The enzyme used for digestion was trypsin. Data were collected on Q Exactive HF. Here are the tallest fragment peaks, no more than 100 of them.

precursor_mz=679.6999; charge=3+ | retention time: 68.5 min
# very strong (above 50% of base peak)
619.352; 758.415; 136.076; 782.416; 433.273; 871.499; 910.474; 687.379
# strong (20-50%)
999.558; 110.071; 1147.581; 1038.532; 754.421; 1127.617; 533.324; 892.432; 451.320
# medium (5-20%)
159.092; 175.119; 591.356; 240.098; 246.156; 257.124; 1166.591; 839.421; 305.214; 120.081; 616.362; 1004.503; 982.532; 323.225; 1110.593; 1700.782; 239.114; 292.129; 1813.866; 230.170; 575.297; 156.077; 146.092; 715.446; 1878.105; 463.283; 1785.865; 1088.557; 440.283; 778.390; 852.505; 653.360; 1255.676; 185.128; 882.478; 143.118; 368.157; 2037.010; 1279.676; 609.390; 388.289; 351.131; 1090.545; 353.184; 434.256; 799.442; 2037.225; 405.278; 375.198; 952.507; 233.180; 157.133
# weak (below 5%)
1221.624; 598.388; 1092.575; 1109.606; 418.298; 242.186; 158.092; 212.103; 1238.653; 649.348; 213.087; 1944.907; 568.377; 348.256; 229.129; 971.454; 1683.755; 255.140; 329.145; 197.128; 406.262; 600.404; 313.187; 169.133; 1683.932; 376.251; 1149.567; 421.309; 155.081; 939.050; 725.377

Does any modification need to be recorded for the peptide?
Yes, the peptide has a TMTpro tag on the N-terminus.

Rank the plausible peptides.
* (+304.21)-QWYQQQLALAQEAR | secure

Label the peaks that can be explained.
136.076  imm(Y)
157.133  internal-LA-CO
158.092  y1-NH3+
159.092  imm(W)
175.119  y1+
185.128  internal-LA
229.129  y2-NH3+
246.156  y2+
257.124  internal-QQ
292.129  internal-YQ
305.214  cleaved tag
313.187  internal-QLA
329.145  internal-AQE
375.198  y3+
405.278  a1+
433.273  b1+
591.356  a2+
619.352  b2+
687.379  y6+
754.421  a3+
758.415  y7+
782.416  b3+
871.499  y8+
882.478  a4+
910.474  b4+
982.532  y9-NH3+
999.558  y9+
1038.532  b5+
1109.606  y10-H2O+
1110.593  y10-NH3+
1127.617  y10+
1149.567  b6-NH3+
1166.591  b6+
1238.653  y11-NH3+
1255.676  y11+
1279.676  b7+

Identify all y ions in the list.
y1, y2, y3, y6, y7, y8, y9, y10 and y11.

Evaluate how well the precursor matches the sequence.
The expected m/z is 679.6994, making the error +0.7 ppm.

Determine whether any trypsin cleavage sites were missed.
None.